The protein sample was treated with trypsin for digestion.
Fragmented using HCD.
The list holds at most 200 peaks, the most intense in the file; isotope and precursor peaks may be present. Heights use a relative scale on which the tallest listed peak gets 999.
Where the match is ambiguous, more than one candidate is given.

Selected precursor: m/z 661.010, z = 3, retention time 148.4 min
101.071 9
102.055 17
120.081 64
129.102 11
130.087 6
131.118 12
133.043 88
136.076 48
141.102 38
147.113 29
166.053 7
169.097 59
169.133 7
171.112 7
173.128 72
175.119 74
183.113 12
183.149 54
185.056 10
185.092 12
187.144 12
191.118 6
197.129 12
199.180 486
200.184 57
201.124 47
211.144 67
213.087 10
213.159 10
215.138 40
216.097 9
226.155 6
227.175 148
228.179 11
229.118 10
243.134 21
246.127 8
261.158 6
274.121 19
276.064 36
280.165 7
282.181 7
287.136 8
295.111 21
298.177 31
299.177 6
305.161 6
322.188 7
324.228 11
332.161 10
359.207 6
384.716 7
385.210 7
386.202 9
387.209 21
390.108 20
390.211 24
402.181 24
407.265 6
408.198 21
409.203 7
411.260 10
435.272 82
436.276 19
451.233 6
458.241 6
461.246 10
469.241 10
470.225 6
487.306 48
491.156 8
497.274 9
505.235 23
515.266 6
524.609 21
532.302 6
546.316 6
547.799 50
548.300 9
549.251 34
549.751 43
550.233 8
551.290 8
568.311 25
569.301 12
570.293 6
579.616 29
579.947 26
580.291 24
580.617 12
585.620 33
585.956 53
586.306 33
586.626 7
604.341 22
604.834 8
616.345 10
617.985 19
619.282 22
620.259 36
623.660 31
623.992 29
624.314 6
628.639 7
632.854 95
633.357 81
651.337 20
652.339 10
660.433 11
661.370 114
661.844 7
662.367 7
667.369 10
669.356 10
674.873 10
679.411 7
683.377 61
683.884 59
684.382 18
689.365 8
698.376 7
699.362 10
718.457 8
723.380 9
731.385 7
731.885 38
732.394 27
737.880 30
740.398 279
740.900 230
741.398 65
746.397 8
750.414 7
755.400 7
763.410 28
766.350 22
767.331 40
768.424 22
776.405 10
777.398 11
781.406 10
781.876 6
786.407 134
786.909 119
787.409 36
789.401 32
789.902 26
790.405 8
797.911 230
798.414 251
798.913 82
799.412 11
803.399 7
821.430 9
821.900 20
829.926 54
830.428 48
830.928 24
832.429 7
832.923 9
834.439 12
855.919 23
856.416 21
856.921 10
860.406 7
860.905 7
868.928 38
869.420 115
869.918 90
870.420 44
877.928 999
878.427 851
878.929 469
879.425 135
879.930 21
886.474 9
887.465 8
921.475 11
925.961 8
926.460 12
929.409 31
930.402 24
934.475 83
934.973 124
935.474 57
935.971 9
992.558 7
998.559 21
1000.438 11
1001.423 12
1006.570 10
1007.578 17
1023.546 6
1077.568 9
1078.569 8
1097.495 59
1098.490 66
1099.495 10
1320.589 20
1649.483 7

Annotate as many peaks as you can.
877.928 y15(2+) | 878.427 y15(2+) isotope | 199.180 a2 | 878.929 y15(2+) 2nd isotope | 740.398 y13(2+) | 798.414 y14(2+) isotope | 797.911 y14(2+) | 740.900 y13(2+) isotope | 227.175 b2 | 879.425 y15(2+) 3rd isotope | 934.973 y16(2+) isotope | 869.420 b8-18 | 632.854 y11(2+) | 133.043 immonium C(cam) | 934.475 y16(2+) | 435.272 y3 | 798.913 y14(2+) 2nd isotope | 633.357 y11(2+) isotope | 175.119 y1 | 173.128 int. TV-28 | 741.398 y13(2+) 2nd isotope | 120.081 immonium F | 683.377 y12(2+) | 683.884 y12(2+) isotope | 200.184 a2 isotope | 935.474 y16(2+) 2nd isotope | 585.956 y15(3+) isotope | 547.799 y9(2+) | 201.124 int. TV | 870.420 b8-18 isotope | 215.138 int. IT | 731.885 y13-17(2+) | 868.928 y15-18(2+) | 276.064 int. C(cam)D | 585.620 y15(3+) | 789.401 y14-17(2+) | 789.902 y14-17(2+) isotope | 604.341 y10(2+) | 387.209 b3 | 390.108 int. C(cam)DN | 436.276 y3 isotope | 274.121 int. IC(cam) | 684.382 y12(2+) 2nd isotope | 183.113 int. TV-18 | 926.460 y16-17(2+) isotope | 197.129 int. IT-18 | 187.144 int. IT-28 | 228.179 b2 isotope | 799.412 y14(2+) 3rd isotope | 229.118 int. DI | 776.405 y6-17 | 497.274 y8(2+) | 1077.568 y9-17 | 548.300 y9(2+) isotope | 216.097 int. NT | 935.971 y16(2+) 3rd isotope | 386.202 int. NTGI | 246.127 int. IC(cam)-28 | 790.405 y14-17(2+) 2nd isotope | 925.961 y16-17(2+) | 491.156 int. C(cam)DNT | 1078.569 y9-17 isotope | 171.112 int. GI | 322.188 y2 | 305.161 y2-17 | 261.158 int. IF | 359.207 a3

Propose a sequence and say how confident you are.
IIC(cam)DNTGITTVSRDIFR (confident)